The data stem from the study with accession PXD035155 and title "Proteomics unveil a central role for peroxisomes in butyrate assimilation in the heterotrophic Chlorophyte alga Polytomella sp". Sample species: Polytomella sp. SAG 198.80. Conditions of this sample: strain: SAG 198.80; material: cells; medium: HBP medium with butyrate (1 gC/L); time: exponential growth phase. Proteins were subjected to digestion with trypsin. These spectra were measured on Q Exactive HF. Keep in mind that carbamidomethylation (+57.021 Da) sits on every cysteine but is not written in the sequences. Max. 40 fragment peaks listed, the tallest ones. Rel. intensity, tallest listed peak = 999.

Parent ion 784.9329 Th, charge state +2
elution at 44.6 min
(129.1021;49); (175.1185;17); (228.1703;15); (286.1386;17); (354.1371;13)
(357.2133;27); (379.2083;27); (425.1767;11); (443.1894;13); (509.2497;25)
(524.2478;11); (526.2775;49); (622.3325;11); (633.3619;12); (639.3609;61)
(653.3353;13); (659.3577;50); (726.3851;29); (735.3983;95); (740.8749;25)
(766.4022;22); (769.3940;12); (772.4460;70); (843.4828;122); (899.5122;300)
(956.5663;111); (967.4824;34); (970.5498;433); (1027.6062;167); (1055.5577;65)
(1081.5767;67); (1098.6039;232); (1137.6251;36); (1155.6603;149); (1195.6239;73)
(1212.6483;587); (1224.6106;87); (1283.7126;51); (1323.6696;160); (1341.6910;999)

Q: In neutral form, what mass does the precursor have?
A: 1567.851 Da, from (m/z − 1.00728) × 2.

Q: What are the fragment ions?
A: 175.12 y1 | 659.36 y5 | 772.45 y6 | 843.48 y7 | 956.57 y8 | 1027.61 y9 | 1155.66 y10 | 1283.71 y11 | 735.40 y13++ | 286.14 b3 | 726.39 b7 | 524.25 b5-H2O | 129.10 a2 | 443.19 int. GQ[Deamidated]QQ

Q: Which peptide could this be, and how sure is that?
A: VGQ[Deamidated]QQALALGQWLR
Match probability: 0.95